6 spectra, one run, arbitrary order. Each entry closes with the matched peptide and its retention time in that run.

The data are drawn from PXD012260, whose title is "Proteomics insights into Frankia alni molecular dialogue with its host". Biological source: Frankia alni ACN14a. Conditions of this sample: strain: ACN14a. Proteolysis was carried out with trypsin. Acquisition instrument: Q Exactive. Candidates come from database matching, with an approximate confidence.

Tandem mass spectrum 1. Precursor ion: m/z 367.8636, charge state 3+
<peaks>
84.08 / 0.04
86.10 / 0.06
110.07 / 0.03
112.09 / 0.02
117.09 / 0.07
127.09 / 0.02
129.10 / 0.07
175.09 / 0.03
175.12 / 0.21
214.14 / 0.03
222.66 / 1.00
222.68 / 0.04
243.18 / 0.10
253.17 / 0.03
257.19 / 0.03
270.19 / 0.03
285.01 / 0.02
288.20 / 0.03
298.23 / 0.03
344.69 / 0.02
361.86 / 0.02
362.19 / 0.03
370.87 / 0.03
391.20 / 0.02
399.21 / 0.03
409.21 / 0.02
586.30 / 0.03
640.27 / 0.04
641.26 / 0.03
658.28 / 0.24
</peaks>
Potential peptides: {"QREEDLRR": "99%"}
Interpreted peaks:
175.12 y1+
222.66 y3++
344.69 y5++
409.21 y6++
658.28 b5+
214.14 y3-NH3++
640.27 b5-H2O+
641.26 b5-NH3+
361.86 precursor-H2O+++
362.19 precursor-NH3+++
270.19 internal-LR
86.10 imm. L/I
112.09 imm. R-NH3
Eluted at 5.2 min

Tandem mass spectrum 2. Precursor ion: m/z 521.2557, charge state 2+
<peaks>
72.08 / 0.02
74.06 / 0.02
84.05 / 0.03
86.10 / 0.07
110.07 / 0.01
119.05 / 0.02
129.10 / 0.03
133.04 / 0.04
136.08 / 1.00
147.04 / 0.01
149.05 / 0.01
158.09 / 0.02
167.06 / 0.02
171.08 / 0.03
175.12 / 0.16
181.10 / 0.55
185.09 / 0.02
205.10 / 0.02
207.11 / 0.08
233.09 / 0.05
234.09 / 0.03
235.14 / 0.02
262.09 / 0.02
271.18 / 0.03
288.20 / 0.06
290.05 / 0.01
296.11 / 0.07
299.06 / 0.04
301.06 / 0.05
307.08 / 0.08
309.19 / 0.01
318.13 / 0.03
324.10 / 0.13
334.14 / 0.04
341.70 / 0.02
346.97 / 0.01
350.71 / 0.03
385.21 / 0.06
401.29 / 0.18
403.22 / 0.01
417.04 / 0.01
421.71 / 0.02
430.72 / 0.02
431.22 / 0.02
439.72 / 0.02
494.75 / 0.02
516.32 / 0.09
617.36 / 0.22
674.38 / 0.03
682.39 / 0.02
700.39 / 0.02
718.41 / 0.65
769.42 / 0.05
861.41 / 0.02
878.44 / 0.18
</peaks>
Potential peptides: {"YC(cam)TTDILR": "99%"}
Interpreted peaks:
175.12 y1+
288.20 y2+
401.29 y3+
516.32 y4+
617.36 y5+
309.19 y5++
718.41 y6+
878.44 y7+
439.72 y7++
324.10 b2+
158.09 y1-NH3+
271.18 y2-NH3+
700.39 y6-H2O+
350.71 y6-H2O++
861.41 y7-NH3+
430.72 y7-H2O++
296.11 a2+
234.09 internal-C(cam)T-CO
262.09 internal-C(cam)T
318.13 internal-TTD
74.06 imm. T
86.10 imm. L/I
133.04 imm. C(cam)
136.08 imm. Y
Eluted at 35.4 min

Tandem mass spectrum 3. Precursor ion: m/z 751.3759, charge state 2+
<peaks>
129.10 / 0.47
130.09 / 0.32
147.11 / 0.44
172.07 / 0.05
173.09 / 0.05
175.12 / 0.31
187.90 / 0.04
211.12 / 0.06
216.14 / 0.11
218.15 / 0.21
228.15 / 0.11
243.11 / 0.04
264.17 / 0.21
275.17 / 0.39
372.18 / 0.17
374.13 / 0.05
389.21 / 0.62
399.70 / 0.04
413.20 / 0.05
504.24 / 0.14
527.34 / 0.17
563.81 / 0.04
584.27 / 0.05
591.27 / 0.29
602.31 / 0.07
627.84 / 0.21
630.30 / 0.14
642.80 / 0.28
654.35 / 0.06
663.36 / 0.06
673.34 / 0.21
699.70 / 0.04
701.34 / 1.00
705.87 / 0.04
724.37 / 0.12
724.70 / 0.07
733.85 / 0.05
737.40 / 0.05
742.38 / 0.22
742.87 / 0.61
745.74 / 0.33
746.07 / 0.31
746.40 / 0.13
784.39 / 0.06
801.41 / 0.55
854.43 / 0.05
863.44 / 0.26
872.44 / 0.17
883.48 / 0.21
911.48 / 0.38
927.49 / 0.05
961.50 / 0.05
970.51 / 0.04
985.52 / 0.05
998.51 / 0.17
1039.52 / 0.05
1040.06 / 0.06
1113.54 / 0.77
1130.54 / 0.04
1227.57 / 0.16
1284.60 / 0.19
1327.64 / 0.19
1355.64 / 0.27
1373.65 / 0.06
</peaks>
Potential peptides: {"AREC(cam)LAPLSDNGAK": "99%"}
Interpreted peaks:
147.11 y1+
218.15 y2+
275.17 y3+
389.21 y4+
504.24 y5+
591.27 y6+
801.41 y8+
872.44 y9+
985.52 y10+
228.15 b2+
630.30 b5+
701.34 b6+
399.70 b7++
911.48 b8+
998.51 b9+
1113.54 b10+
1227.57 b11+
1284.60 b12+
642.80 b12++
1355.64 b13+
129.10 y1-H2O+
130.09 y1-NH3+
372.18 y4-NH3+
784.39 y8-NH3+
854.43 y9-H2O+
211.12 b2-NH3+
602.31 a5+
673.34 a6+
883.48 a8+
970.51 a9+
1327.64 a13+
742.38 precursor-H2O++
742.87 precursor-NH3++
172.07 internal-NG
243.11 internal-NGA
374.13 internal-SDNG
413.20 internal-PLSD
584.27 internal-PLSDNG
Eluted at 23.5 min

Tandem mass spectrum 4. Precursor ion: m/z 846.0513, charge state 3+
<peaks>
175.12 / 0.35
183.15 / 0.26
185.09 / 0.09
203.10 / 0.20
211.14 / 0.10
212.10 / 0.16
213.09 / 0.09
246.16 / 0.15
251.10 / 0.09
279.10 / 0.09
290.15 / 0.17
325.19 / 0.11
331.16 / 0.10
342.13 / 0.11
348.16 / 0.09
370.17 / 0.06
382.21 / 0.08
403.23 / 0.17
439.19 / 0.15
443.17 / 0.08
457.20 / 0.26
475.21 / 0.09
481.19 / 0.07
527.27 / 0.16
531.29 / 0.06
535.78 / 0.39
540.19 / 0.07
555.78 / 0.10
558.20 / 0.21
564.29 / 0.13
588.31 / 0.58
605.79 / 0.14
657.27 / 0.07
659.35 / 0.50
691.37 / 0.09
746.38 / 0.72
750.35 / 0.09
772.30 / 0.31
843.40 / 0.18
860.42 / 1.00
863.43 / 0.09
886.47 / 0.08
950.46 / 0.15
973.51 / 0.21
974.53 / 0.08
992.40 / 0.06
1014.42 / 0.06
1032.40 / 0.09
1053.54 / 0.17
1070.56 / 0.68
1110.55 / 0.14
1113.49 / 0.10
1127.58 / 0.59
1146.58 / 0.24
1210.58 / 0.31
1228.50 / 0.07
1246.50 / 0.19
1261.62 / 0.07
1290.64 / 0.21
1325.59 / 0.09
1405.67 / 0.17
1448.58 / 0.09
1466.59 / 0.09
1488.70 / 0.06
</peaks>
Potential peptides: {"GTATGSPDETDVDYGPLNSAGQLDR": "99%"}
Interpreted peaks:
175.12 y1+
290.15 y2+
403.23 y3+
531.29 y4+
588.31 y5+
659.35 y6+
746.38 y7+
860.42 y8+
973.51 y9+
1070.56 y10+
535.78 y10++
1127.58 y11+
564.29 y11++
1290.64 y12+
1405.67 y13+
331.16 b4+
475.21 b6+
1246.50 b13+
1466.59 b15+
843.40 y8-NH3+
1053.54 y10-NH3+
527.27 y10-NH3++
1110.55 y11-NH3+
555.78 y11-NH3++
212.10 b3-H2O+
370.17 b5-H2O+
457.20 b6-H2O+
1228.50 b13-H2O+
1448.58 b15-H2O+
183.15 internal-PL-CO
185.09 internal-SP
211.14 internal-PL
213.09 internal-PD
251.10 internal-DY-CO
279.10 internal-DY
325.19 internal-PLN
342.13 internal-PDE
382.21 internal-GPLN
443.17 internal-PDET
558.20 internal-PDETD
657.27 internal-PDETDV
Eluted at 46.3 min

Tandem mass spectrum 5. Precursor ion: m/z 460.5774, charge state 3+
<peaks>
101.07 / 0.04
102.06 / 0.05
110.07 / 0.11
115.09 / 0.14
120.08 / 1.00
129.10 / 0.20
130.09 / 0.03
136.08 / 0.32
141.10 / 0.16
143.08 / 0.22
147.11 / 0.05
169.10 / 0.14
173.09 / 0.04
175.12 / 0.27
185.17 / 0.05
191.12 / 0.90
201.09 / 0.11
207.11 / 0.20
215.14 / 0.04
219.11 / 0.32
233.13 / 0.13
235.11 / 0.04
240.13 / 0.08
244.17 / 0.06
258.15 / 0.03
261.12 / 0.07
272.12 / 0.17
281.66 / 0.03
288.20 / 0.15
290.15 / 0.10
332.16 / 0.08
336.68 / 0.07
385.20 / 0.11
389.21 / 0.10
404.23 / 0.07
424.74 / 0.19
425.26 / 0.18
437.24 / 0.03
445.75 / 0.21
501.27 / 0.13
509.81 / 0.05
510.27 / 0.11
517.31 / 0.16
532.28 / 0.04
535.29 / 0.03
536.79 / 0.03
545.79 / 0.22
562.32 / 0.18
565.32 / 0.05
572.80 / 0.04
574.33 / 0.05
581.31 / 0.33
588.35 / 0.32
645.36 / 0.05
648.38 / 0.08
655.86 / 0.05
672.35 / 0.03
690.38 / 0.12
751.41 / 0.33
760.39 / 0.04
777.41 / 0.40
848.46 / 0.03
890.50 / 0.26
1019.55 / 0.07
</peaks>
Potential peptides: {"AFAAELSQHHIR": "99%"}
Interpreted peaks:
175.12 y1+
288.20 y2+
425.26 y3+
562.32 y4+
281.66 y4++
690.38 y5+
777.41 y6+
389.21 y6++
890.50 y7+
445.75 y7++
1019.55 y8+
510.27 y8++
545.79 y9++
581.31 y10++
219.11 b2+
290.15 b3+
760.39 y6-NH3+
501.27 y8-H2O++
536.79 y9-H2O++
572.80 y10-NH3++
191.12 a2+
115.09 internal-AA-CO
143.08 internal-AA
173.09 internal-AE-CO
201.09 internal-AE
272.12 internal-AAE
101.07 imm. Q
102.06 imm. E
110.07 imm. H
120.08 imm. F
Probable co-eluting peptide: APYALTQR, 2+, precursor 460.25. Ions: b2+ 169.10, b3+ 332.16, y3+ 404.23, y4+ 517.31, y5+ 588.35, y6+ 751.41, y7+ 848.46
Eluted at 24.6 min

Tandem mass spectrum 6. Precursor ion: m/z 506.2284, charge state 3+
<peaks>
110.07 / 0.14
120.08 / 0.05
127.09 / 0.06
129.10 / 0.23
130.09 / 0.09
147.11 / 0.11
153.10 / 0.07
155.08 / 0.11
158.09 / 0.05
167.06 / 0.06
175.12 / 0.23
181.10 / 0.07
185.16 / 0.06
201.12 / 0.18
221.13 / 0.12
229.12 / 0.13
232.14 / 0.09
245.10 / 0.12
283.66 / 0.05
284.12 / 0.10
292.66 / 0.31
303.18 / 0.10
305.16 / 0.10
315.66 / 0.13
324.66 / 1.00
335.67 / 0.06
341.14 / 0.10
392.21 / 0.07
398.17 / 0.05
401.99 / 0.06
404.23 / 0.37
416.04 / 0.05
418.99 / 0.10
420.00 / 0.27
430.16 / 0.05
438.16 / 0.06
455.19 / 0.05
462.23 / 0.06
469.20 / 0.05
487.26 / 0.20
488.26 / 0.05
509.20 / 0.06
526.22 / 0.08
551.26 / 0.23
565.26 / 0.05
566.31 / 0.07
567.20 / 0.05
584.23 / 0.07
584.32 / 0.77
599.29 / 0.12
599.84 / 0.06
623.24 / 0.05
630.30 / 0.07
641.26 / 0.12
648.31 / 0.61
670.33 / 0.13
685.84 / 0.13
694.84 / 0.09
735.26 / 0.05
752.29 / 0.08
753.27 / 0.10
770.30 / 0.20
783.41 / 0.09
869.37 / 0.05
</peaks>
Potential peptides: {"GPGENADEVPM(ox)TAGR": "99%"}
Interpreted peaks:
175.12 y1+
232.14 y2+
303.18 y3+
404.23 y4+
551.26 y5+
648.31 y6+
324.66 y6++
155.08 b2+
341.14 b4+
455.19 b5+
526.22 b6+
641.26 b7+
770.30 b8+
869.37 b9+
158.09 y1-NH3+
487.26 y5-CH4SO+
584.32 y6-CH4SO+
630.30 y6-H2O+
292.66 y6-CH4SO++
315.66 y6-H2O++
438.16 b5-NH3+
509.20 b6-NH3+
623.24 b7-H2O+
752.29 b8-H2O+
753.27 b8-NH3+
127.09 a2+
201.12 internal-EV-CO
229.12 internal-EV
284.12 internal-PGE
398.17 internal-PGEN
430.16 internal-ENAD
469.20 internal-PGENA
584.23 internal-PGENAD
Eluted at 21.4 min